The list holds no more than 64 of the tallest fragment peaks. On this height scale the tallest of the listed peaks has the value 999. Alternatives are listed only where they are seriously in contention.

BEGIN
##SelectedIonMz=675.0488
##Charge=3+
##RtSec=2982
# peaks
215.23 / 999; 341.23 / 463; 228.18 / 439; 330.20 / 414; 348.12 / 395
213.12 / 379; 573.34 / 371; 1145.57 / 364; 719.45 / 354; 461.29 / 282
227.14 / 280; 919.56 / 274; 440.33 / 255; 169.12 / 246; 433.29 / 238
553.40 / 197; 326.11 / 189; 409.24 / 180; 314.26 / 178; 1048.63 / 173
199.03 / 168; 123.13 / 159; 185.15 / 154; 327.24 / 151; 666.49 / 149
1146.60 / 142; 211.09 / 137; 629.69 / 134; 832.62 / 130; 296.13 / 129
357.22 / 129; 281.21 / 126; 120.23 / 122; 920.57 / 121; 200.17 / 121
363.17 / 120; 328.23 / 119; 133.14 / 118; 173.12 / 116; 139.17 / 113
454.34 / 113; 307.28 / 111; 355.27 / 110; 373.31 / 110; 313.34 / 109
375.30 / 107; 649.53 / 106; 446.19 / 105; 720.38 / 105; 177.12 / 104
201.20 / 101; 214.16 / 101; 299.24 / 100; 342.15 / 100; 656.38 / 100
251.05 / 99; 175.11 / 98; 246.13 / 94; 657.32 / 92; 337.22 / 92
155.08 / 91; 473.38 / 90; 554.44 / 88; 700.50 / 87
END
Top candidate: INILVPDLPESISDATVVK
Assignment confidence: 99%
Modifications: none | Elemental formula: C91H155N21O30 | Calculated mass: 2022.1249 Da | Mass error: -0.1 ppm | Bonds covered: 10 of 18 | Precursor neutral mass: 2022.125 Da | Order not shown by the fragments: I1-N2, P6-L8, S13-V17, V18-K19
Interpreted peaks:
b2	228.18
y2	246.13
a3	313.34
b3	341.23
b4	454.34
b5	553.40
b5 isotope	554.44
y11++	573.34
y7	719.45
y7 isotope	720.38
y8	832.62
y9	919.56
y9 isotope	920.57
y10	1048.63
y11	1145.57
y11 isotope	1146.60

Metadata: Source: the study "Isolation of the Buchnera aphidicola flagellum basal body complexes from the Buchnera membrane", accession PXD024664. The biological source of the sample is Buchnera aphidicola str. APS (Acyrthosiphon pisum). The sample: strain: APS (symbiont of Acyrthosiphon pisum); material: Buchnera cells isolated from pea aphids; host: Acyrthosiphon pisum line LSR1, 4th instar. The protease used was trypsin. MS/MS acquired on Orbitrap Fusion. Fragments were measured at unit resolution, so match them within 0.5 m/z.